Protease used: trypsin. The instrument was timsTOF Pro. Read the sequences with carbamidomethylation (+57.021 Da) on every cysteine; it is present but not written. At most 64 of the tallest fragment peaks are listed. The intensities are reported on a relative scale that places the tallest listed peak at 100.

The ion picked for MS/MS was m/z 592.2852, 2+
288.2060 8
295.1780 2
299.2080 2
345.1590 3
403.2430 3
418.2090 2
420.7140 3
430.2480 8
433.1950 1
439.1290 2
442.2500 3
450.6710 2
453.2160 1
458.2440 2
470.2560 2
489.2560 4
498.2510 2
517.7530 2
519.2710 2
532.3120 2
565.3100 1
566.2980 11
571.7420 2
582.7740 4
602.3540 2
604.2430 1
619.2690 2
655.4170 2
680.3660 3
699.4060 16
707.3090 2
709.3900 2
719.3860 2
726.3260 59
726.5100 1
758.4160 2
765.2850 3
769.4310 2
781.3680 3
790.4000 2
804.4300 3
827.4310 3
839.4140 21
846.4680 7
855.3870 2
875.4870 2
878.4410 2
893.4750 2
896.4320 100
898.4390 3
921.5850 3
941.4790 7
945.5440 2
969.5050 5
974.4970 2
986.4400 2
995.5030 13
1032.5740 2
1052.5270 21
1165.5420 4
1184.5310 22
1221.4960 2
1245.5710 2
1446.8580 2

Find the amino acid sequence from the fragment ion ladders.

The precursor at m/z 592.2852, charge 2+, has a neutral mass of 1182.556 Da.

y ladder (C-terminus first), start = water + proton (19.018):
y2 288.2060: +269.1882 = a gap that fits L/I + R (order open)
y4 566.2980: +278.0920 = a gap that fits D + Y, or F + M, or M + M(+15.99) (order open)
y5 726.3260: +160.0280 = C(+57.02)
y6 839.4140: +113.0880 = L/I
y7 896.4320: +57.0180 = G
y8 995.5030: +99.0710 = V
y9 1052.5270: +57.0240 = G
Between the last y ion and the whole peptide (MH+): 131.04 = M

b series, reading in from the N-terminus, initial value a proton (1.007):
b(n) 345.1590: +344.1517 = a gap that this step does not resolve
b(n) 458.2440: +113.0850 = L/I

Putting the steps together: MGVGLC[278.0920 Da][269.1882 Da]. This is not a full sequence. Mass does not tell L from I, so L stands for either.

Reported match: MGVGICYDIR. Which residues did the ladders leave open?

278.0920: YD, 278.090 by calculation
269.1882: IR, 269.185 by calculation
The peptide's calculated mass is 1182.553 Da.

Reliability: confident, 99%
Interpreted peaks: 288.2060 is y2; 345.1590 is b4; 430.2480 is a5; 439.1290 is int(CYD); 458.2440 is b5; 489.2560 is y8-H2O(2+); 498.2510 is y8(2+); 517.7530 is y9-H2O(2+); 566.2980 is y4; 726.3260 is y5; 839.4140 is y6; 896.4320 is y7; 995.5030 is y8; 1052.5270 is y9